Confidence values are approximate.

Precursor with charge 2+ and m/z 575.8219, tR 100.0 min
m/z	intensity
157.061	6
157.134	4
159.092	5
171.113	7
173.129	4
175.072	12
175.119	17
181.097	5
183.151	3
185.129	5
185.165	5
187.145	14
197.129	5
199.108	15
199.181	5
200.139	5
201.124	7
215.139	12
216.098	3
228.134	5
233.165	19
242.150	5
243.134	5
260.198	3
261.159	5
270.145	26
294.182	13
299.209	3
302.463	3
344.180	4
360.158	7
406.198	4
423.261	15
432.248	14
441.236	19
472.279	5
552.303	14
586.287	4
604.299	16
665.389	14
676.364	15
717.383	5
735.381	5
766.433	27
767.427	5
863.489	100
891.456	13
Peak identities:
- 260.198: y2 +LK
- 423.261: y3 +Y
- 552.303: y4 +E
- 665.389: y5 +I
- 766.433: y6 +T
- 863.489: y7 +P
- 432.248: y7^2
- 175.072: b2 +SS
- 891.456: b8
- 157.061: b2-H2O
- 270.145: b3-H2O
- 171.113: int. PT-CO
- 173.129: int. SI-CO
- 181.097: int. PT-H2O
- 187.145: int. TI-CO
- 197.129: int. TI-H2O
- 199.108: int. PT
- 201.124: int. SI
- 215.139: int. TI
- 243.134: int. IE
- 344.180: int. TIE
- 406.198: int. IEY
- 441.236: int. PTIE
- 604.299: int. PTIEY
- 717.383: int. PTIEYL
Best match: SSIPTIEYLK
Est. probability: 0.99
Lower-ranked matches: none found
Calculated monoisotopic mass: 1149.6281 Da
Backbone bonds with an ion: 7 of 9
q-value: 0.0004
Precursor neutral mass: 1149.629 Da
Stretches of unproven order: L9-K10

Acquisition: The study asks how marine diatoms respond at the proteome level to scarce zinc and cobalt, and identifies two Zn/Co responsive proteins (ZCRP-A and ZCRP-B). In this dataset, Thalassiosira pseudonana cultures grown with added zinc (no cobalt) or with a range of added cobalt (no zinc) were analysed by label-free global proteomics. Sample conditions: organism: Thalassiosira pseudonana; strain: CCMP1335; material: whole cells; treatment: cobalt added (no zinc); time: log phase; medium: EDTA-buffered trace metal seawater medium. Protease for the digest: trypsin. What were the spectra measured on? Q Exactive.